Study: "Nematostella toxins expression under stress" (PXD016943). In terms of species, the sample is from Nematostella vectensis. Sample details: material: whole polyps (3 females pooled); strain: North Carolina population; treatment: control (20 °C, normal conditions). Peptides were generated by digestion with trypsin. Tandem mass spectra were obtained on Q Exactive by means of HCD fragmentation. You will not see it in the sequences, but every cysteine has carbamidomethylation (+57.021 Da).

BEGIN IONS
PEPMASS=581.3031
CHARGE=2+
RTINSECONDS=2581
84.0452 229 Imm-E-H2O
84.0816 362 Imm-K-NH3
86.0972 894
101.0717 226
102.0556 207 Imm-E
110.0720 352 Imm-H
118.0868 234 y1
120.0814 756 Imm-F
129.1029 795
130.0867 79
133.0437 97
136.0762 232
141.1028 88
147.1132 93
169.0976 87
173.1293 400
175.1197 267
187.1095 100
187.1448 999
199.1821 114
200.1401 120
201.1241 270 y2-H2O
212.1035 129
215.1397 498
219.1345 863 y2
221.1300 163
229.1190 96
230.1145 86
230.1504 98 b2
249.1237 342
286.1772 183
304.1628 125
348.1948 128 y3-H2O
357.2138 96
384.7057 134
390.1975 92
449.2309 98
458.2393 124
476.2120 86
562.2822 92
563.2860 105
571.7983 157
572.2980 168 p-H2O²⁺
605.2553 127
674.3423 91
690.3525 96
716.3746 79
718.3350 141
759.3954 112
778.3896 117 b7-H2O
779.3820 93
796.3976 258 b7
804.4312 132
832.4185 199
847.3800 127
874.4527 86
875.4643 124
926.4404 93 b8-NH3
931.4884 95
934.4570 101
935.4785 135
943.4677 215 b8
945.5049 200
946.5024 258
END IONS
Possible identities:
* TKHENSVFTV, probability 70%
* none of these, probability 30%
Measured neutral mass: 1160.592 Da